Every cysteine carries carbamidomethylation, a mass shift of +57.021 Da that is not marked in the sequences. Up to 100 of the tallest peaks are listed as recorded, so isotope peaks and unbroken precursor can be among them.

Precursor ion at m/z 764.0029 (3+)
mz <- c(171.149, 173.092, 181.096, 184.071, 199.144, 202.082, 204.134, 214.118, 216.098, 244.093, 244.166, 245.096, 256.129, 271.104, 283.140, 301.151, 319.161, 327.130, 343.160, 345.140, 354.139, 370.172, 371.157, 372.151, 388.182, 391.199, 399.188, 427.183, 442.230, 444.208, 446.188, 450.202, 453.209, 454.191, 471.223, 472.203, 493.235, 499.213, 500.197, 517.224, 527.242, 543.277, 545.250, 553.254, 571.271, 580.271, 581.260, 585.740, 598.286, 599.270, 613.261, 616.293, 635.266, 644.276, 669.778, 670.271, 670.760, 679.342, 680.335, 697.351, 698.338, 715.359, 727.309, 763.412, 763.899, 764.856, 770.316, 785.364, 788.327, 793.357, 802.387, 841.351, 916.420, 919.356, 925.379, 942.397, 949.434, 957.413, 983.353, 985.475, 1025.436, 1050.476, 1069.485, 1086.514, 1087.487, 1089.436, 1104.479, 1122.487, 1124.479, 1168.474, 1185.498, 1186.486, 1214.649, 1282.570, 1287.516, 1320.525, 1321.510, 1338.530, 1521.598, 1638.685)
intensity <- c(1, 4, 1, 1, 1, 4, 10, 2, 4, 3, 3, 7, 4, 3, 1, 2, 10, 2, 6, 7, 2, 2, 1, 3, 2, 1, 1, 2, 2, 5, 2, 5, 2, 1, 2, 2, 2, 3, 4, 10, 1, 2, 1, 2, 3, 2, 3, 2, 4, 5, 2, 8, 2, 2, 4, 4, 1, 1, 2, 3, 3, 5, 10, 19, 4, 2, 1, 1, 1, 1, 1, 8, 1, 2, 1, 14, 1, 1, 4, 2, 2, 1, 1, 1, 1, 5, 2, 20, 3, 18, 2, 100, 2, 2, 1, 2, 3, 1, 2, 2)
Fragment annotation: y(2) 204.134, y(3) 319.161, y(4) 450.202, y(5) 613.261, y(7) 727.309, y(8) 841.351, y(9) 942.397, y(10) 1089.436, y(11) 1186.486, y(12)^2 644.276, y(15)^2 788.327, b(2) 173.092, b(4) 388.182, b(5) 517.224, b(6) 616.293, b(7) 715.359, b(8) 802.387, y(3)-18 301.151, y(6)-17^2 327.130, y(9)-17 925.379, y(10)-64 1025.436, y(11)-64 1122.487, y(11)-18 1168.474, y(12)-18^2 635.266, b(3)-18 256.129, b(4)-18 370.172, b(4)-17 371.157, b(5)-18 499.213, b(5)-17 500.197, b(6)-18 598.286, b(6)-17 599.270, b(7)-18 697.351, b(7)-17 698.338, b(8)-17 785.364, b(11)-18 1086.514, b(11)-17 1087.487, internal VV-28 171.149, internal SN-18 184.071, internal VV 199.144, internal SN 202.082, internal TN 216.098, internal NE 244.093, internal PM[Oxidation] 245.096, internal NEV 343.160, internal TNE 345.140, internal NEVV 442.230, internal TNEV 444.208, internal TTNE 446.188
Likeliest peptide: ATTNEVVSNSTPM[Oxidation]TNGGYMN[Deamidated]GK 98%
Mods: oxidation on M13 and deamidation on N20 | Molecular formula: C92H148N26O38S2 | Precursor mass error: -0.9 ppm | Explained intensity: 72% | Backbone bonds with an ion: 16 of 21 | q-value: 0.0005 | Measured neutral mass: 2288.987 Da

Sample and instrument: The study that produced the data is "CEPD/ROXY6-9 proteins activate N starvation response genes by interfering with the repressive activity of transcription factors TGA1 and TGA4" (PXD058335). The specimen is from Arabidopsis thaliana. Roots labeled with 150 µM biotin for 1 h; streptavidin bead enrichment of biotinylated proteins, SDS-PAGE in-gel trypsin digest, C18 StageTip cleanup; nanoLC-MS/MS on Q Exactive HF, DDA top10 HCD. Experimental condition: strain: Col-0; material: root; treatment: biotin 150 µM, 1 h; extract: streptavidin pull-down of biotinylated proteins. The proteins had been digested by trypsin. These spectra were measured on Q Exactive HF. Peaks come from MaxQuant's processed lists, in which most multiply charged fragments are given as 1+.